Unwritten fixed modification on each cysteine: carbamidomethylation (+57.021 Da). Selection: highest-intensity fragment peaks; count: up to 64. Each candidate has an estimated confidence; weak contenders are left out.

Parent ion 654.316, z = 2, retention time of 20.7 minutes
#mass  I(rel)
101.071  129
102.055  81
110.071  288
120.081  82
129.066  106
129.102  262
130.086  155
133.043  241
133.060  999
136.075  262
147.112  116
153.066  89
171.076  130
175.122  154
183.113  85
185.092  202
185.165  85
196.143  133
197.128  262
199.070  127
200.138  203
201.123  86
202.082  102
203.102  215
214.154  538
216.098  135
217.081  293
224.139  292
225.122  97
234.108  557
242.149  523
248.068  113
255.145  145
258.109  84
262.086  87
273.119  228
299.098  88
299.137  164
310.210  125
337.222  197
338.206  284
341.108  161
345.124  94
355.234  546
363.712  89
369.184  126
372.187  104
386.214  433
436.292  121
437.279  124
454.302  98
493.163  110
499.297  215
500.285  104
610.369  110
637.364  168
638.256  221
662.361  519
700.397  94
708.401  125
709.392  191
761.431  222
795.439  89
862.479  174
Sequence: QLIVSNASCTTN (fairly confident)
Calculated mass: 1306.6187 Da | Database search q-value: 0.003 | Protein: Glyceraldehyde-3-phosphate dehydrogenase (PF3D7_1462800, Q8IKK7) | Position in protein: 145-156 | Protein's organism: Plasmodium falciparum | Measured neutral mass: 1306.617 Da | Specificity: one end was not made by the enzyme | Order not shown by the fragments: Q1-L2, S5-T10
Identified fragments: 101.071 = a1+, 133.043 = immonium C(cam), 133.060 = y1+, 185.092 = int TT-H2O, 202.082 = int SN, 203.102 = int TT, 214.154 = a2+, 216.098 = y2-H2O+, 217.081 = y2-NH3+, 224.139 = b2-H2O+, 225.122 = b2-NH3+, 234.108 = y2+, 242.149 = b2+, 248.068 = int SC, 262.086 = int CT, 273.119 = int SNA, 337.222 = b3-H2O+, 338.206 = b3-NH3+, 355.234 = b3+, 372.187 = int VSNA, 436.292 = b4-H2O+, 437.279 = b4-NH3+, 454.302 = b4+, 637.364 = b6-H2O+, 708.401 = b7-H2O+, 709.392 = b7-NH3+, 795.439 = b8-H2O+

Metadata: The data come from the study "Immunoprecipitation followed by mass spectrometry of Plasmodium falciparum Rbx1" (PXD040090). The analysed material came from Plasmodium falciparum 3D7. Sample details: treatment: Myc-Trap immunoprecipitation; extract: anti-Myc immunoprecipitate eluate. Proteins were cut into peptides with trypsin. Measured on Q Exactive HF (HCD).